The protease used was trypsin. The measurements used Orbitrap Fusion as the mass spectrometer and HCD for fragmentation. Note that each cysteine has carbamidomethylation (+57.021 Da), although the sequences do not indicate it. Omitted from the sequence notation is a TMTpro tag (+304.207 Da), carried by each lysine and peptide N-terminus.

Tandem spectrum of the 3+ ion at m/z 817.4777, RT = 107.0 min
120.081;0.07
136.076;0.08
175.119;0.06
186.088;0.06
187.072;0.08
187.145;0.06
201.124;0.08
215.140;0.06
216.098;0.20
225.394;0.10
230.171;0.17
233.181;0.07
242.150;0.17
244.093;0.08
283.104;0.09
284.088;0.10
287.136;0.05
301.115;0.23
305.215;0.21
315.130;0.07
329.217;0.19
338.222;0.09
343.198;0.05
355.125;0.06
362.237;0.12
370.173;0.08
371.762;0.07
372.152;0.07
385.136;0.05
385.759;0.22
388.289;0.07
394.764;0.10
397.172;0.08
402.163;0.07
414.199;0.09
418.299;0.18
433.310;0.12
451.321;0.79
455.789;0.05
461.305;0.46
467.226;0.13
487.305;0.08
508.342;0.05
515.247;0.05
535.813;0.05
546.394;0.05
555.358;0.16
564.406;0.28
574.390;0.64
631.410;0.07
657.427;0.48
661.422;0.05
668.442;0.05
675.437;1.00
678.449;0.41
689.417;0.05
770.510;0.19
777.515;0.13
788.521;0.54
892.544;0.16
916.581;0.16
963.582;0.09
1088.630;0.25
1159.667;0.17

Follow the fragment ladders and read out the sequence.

Precursor m/z 817.4777, charge 3+, neutral mass 2449.411 Da.

Take water plus a proton (19.018) as the start and read the y series from the C-terminus:
y1 451.321: +432.303 = K(+304.21)
y2 564.406: +113.085 = L/I
y3 678.449: +114.043 = N
y4 777.515: +99.066 = V
y5 892.544: +115.029 = D
y6 963.582: +71.038 = A
Remainder from the last y ion to MH+: 1486.84 = an unassigned stretch

The b series goes from the N-terminus, and its starting value is a proton (1.007):
b1 362.237: +361.230 = G with the terminal +304.21
b2 461.305: +99.068 = V
b3 574.390: +113.085 = L/I
b4 675.437: +101.047 = T
b5 788.521: +113.084 = L/I
b6 916.581: +128.060 = Q
b8 1088.630: +172.049 = perhaps D + G (order unknown)
b9 1159.667: +71.037 = A

From b 1159.667, y 963.582 and the neutral mass: 328.18 = an unassigned stretch

Combined: GVLTLQ<172.049>A<328.18>ADVNLK. These steps give only the mass of each gap. Each L may be isoleucine.

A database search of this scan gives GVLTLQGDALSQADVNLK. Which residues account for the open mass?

The gap of 172.049 is GD, calculated 172.048.
The gap of 328.18 is LSQ, calculated 328.175.
The whole peptide comes to 2449.404 Da, against 2449.411 measured.

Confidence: firm, 99%
Labelled peaks: y1 451.321, y2 564.406, y3 678.449, y4 777.515, y5 892.544, y6 963.582, b1 362.237, b2 461.305, b3 574.390, b4 675.437, b5 788.521, b6 916.581, b8 1088.630, b9 1159.667, y3-NH3 661.422, b4-H2O 657.427, b5-H2O 770.510, a2 433.310, a3 546.394, QG internal 186.088, DA internal 187.072, LT-CO internal 187.145, LS internal 201.124, LT internal 215.140, SQ internal 216.098, LQ internal 242.150, GDA internal 244.093, SQA internal 287.136, QGD internal 301.115, QAD internal 315.130, TLQ internal 343.198, QGDA internal 372.152, SQAD internal 402.163, LQGD internal 414.199, intact tag 305.215